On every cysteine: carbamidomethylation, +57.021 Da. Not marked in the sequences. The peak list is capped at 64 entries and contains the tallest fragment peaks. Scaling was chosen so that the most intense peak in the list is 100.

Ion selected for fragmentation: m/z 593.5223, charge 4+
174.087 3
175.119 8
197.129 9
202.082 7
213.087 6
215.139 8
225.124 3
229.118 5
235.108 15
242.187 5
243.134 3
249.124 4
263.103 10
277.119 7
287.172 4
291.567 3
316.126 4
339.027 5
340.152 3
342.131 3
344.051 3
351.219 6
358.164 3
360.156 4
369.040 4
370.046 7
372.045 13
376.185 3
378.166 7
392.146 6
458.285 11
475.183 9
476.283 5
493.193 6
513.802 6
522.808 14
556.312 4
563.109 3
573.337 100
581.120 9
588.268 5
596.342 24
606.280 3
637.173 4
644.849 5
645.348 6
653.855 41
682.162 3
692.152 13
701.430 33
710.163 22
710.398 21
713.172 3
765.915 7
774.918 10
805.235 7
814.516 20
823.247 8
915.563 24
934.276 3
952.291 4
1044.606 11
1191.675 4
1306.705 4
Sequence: NSNPDEIEIDFETLKPSTLR with an iron(III) ion in place of three protons (+52.911 Da) (unlocalised) (very likely, 90%)
Fragment assignments:
mz,ion
175.119,y1 +R
476.283,y4 +STL
573.337,y5 +P
287.172,y5^2
701.430,y6 +K
351.219,y6^2
814.516,y7 +L
915.563,y8 +T
458.285,y8^2
1044.606,y9 +E
522.808,y9^2
1191.675,y10 +F
596.342,y10^2
1306.705,y11 +D
653.855,y11^2
710.398,y12^2 +I
774.918,y13^2 +E
202.082,b2 +NS
316.126,b3 +N
581.120,b5 +PD(+52.91)
710.163,b6 +E
823.247,b7 +I
952.291,b8 +E
556.312,y5-NH3
513.802,y9-H2O^2
644.849,y11-H2O^2
645.348,y11-NH3^2
765.915,y13-H2O^2
563.109,b5-H2O
692.152,b6-H2O
805.235,b7-H2O
934.276,b8-H2O
174.087,a2
682.162,a6
197.129,int(TL-H2O)
215.139,int(TL)
225.124,int(EI-H2O)
229.118,int(ID)
235.108,int(DF-CO)
242.187,int(LK)
243.134,int(EI)
249.124,int(FE-CO)
263.103,int(DF)
277.119,int(FE)
340.152,int(EID-H2O)
358.164,int(EID)
360.156,int(FET-H2O)
376.185,int(IDF)
378.166,int(FET)
392.146,int(DFE)
493.193,int(DFET)
637.173,int(PD(+52.91)EIE)

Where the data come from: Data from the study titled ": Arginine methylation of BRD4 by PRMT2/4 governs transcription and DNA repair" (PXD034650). Sample source (organism): Homo sapiens. The study asks how PRMT2/4-mediated arginine methylation regulates BRD4 in transcription and DNA repair. Myc-BRD4 expressed in HEK293T cells was immunoprecipitated, gel-separated and digested to map arginine methylation sites by LC-MS/MS. Conditions of this sample: strain: HEK293T; material: Myc-BRD4 immunoprecipitate gel band; genotype: overexpression of Myc-BRD4. The digestion used trypsin. Run on Orbitrap Fusion Lumos, fragmented with HCD.